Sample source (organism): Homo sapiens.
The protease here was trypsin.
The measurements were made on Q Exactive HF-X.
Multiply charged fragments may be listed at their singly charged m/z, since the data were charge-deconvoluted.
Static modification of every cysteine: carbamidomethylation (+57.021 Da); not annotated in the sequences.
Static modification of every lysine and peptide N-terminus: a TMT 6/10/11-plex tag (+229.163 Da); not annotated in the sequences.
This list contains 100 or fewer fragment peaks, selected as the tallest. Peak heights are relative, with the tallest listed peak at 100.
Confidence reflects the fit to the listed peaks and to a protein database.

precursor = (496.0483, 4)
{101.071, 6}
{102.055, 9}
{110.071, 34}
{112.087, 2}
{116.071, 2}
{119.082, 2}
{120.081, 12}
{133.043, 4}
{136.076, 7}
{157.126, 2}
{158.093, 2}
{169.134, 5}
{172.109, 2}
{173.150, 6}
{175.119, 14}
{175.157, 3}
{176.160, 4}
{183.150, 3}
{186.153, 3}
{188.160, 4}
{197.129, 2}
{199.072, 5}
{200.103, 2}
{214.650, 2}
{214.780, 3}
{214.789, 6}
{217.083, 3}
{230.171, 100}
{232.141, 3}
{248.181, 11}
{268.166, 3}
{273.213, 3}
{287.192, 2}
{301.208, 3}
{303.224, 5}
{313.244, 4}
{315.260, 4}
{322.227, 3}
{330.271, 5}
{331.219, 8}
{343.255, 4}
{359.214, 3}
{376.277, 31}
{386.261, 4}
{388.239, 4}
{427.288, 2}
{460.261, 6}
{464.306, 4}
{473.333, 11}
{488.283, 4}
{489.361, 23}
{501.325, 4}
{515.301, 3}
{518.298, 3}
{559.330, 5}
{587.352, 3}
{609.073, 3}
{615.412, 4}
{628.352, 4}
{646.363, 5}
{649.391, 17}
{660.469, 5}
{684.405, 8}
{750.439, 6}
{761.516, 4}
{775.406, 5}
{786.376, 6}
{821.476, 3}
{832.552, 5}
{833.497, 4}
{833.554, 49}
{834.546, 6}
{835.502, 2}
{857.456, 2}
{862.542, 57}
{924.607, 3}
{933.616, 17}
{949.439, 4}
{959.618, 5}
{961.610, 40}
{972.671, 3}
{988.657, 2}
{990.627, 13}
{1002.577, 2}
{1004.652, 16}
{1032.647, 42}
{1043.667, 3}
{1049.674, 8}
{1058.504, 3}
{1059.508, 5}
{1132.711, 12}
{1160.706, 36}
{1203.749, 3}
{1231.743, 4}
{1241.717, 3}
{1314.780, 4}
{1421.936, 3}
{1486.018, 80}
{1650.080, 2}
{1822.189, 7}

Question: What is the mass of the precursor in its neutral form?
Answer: 1980.164 Da, found by subtracting 1.00728 from the m/z and multiplying the difference by 4.

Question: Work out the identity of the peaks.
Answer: {"230.171": "cleaved tag", "862.542": "b4", "1032.647": "b6", "961.610": "b5", "1160.706": "b7", "489.361": "y2", "933.616": "a5", "649.391": "y3", "1004.652": "a6", "1132.711": "a7", "331.219": "b1", "101.071": "imm(Q)", "834.546": "a4", "750.439": "y4", "303.224": "a1", "133.043": "imm(C(cam))", "1231.743": "b8", "1314.780": "b9-18", "821.476": "y5", "1203.749": "a8"}

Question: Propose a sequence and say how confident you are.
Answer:
  TSSKVAQATCKL [99%]

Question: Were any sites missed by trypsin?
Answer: Uncut after K4 and K11; total 2.

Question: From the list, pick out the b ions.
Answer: b1, b4, b5, b6, b7 and b8.

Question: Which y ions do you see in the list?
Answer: y2, y3, y4 and y5.

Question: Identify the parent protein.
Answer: Hydroxymethylglutaryl-CoA lyase, mitochondrial (HMGCL, P35914), residues 314 to 325.